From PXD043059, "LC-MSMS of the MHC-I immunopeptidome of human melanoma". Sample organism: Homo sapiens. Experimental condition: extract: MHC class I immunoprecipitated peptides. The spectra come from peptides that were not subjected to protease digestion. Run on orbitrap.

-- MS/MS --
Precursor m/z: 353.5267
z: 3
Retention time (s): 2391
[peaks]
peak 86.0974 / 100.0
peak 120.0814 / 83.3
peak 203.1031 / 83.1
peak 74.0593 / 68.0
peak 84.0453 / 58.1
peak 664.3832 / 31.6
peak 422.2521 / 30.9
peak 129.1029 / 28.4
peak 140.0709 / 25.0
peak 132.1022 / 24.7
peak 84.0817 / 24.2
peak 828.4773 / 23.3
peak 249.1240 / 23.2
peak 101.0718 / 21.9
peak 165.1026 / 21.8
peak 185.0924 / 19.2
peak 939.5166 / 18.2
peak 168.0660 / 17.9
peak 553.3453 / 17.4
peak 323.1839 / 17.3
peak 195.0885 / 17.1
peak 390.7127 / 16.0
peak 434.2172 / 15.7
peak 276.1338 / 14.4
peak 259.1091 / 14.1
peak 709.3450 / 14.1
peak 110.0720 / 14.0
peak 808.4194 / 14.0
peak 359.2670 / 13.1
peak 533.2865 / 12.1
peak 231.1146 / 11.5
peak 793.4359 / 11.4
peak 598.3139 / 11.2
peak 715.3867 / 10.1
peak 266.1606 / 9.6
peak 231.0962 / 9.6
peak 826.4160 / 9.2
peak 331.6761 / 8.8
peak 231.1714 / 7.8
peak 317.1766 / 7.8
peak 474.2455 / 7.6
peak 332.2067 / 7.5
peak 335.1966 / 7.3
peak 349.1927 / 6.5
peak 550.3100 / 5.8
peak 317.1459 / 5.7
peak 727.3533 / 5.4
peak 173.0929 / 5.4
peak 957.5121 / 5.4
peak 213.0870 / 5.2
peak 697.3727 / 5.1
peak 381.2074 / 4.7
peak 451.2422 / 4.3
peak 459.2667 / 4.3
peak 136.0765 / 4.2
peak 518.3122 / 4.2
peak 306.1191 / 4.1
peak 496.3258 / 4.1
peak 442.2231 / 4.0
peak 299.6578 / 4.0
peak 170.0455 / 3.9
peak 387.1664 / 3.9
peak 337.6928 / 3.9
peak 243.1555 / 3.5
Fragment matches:
| m/z | ion |
|---|---|
| 132.1022 | y1 |
| 231.1714 | y2 |
| 359.2670 | y3 |
| 496.3258 | y4 |
| 553.3453 | y5 |
| 828.4773 | y7 |
| 957.5121 | y8 |
| 231.0962 | b2 |
| 664.3832 | y6-NH3 |
| 939.5166 | y8-H2O |
| 213.0870 | b2-H2O |
| 74.0593 | a1 |
| 203.1031 | a2 |
| 195.0885 | internal-GH |
| 266.1606 | internal-HK |
| 276.1338 | internal-FQ |
| 323.1839 | internal-GHK |
| 422.2521 | internal-GHKV |
| 451.2422 | internal-QGHK |
| 84.0453 | imm(E-H2O) |
| 84.0817 | imm(K-NH3) |
| 86.0974 | imm(L/I) |
| 101.0718 | imm(Q) |
| 110.0720 | imm(H) |
| 120.0814 | imm(F) |
ID: TEFQGHKVI (high, 99%)
Mods: none; Chemical formula: C48H75N13O14; Precursor mass error: +2.5 ppm; Neutral mass: 1057.558 Da; Order not shown by the fragments: F3-Q4